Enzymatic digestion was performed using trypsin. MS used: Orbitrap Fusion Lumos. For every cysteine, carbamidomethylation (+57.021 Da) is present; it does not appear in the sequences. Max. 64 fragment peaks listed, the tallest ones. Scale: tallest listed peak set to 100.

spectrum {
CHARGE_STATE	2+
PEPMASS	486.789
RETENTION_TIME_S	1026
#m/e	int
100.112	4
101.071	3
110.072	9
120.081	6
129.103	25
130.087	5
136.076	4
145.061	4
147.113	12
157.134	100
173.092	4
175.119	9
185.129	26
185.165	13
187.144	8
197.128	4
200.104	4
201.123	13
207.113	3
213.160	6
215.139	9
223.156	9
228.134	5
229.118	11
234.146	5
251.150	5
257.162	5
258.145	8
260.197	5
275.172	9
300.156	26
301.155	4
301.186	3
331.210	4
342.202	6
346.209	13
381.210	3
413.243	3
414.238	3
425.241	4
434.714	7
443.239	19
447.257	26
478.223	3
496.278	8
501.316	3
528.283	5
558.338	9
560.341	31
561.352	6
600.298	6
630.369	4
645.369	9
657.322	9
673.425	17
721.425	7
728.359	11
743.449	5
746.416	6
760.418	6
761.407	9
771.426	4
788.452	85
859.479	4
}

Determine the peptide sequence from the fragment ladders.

Precursor (2+) at m/z 486.789: neutral mass 971.563 Da.

y ions read from the C-terminal end; the starting point is water plus a proton (19.018):
y1 147.113: +128.095 = K
y2 275.172: +128.059 = Q
y3 346.209: +71.037 = A
y4 447.257: +101.048 = T
y5 560.341: +113.084 = L/I
y6 673.425: +113.084 = L/I
y7 788.452: +115.027 = D
The whole peptide (MH+) lies 184.12 above the last y ion, matching possibly A + L/I

b series | from N-terminus | start H+ (1.007):
b2 185.129: +184.122 = possibly A + L/I
b3 300.156: +115.027 = D
b4 413.243: +113.087 = L/I

These singly charged ions give only part of the sequence: <gap 184.122>DLLTAQK. Each L may be isoleucine.

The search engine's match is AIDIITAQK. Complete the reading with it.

- AI: calculated 184.121, observed 184.122
Total: 971.565 Da calculated, 971.563 Da from the precursor.

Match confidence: high, 99%
Marked peaks: y1 = 147.113, y2 = 275.172, y3 = 346.209, y4 = 447.257, y5 = 560.341, y6 = 673.425, y7 = 788.452, b2 = 185.129, b3 = 300.156, b4 = 413.243, y1-H2O = 129.103, y1-NH3 = 130.087, y2-H2O = 257.162, y2-NH3 = 258.145, y7-NH3 = 771.426, a2 = 157.134, int TA = 173.092, int IT-CO = 187.144, int IT-H2O = 197.128, int AQ = 200.104, int ID-CO = 201.123, int IT = 215.139, int ID = 229.118, int IDI = 342.202, int ITAQ = 414.238, Q immonium = 101.071